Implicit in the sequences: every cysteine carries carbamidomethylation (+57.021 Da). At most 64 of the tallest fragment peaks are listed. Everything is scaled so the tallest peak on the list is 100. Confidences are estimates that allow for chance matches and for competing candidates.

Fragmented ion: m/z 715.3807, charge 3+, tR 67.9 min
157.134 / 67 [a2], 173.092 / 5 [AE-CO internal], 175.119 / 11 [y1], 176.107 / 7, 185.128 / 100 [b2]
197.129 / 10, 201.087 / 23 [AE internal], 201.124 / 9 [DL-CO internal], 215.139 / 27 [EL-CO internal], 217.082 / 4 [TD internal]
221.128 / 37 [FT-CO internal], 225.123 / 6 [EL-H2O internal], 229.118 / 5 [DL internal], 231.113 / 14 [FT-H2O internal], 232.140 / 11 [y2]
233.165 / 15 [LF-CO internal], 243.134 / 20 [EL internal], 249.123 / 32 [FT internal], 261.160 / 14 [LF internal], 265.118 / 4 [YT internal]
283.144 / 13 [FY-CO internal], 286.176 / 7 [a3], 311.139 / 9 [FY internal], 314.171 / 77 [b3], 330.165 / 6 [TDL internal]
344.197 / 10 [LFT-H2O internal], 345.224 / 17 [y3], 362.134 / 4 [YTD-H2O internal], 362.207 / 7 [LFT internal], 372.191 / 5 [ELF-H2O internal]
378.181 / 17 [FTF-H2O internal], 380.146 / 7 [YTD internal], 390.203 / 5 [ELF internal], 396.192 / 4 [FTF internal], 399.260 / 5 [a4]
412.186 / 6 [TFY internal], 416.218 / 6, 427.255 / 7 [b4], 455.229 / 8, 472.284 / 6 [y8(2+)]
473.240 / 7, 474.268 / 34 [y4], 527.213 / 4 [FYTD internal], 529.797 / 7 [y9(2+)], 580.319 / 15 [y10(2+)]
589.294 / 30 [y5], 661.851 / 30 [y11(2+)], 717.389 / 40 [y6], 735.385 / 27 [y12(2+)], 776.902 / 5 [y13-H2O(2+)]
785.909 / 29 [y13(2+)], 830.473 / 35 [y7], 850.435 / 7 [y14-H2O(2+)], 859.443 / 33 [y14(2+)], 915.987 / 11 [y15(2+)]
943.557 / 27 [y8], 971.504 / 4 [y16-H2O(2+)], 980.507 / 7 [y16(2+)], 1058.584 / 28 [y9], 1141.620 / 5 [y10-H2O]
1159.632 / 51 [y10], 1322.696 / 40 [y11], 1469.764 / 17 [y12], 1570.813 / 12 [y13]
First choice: LAELFTFYTDLLKDELGR
Confidence: 99%
Not ruled out: n/a
PTMs: none; Monoisotopic mass: 2143.1201 Da; Matched intensity: 97%; Protein: Cytosol non-specific dipeptidase (VSAL_I0973, B6EIE7); Location: 276-293; Precursor neutral mass: 2143.120 Da; Residues the ladder does not order: L1-A2

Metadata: The sample was prepared from Aliivibrio salmonicida LFI1238. Recorded for this sample: strain: LFI1238; medium: minimal medium with 1% beta-chitin as sole carbon source; time: mid-exponential phase. Digested with trypsin. Note that the data were acquired on Q Exactive with HCD fragmentation.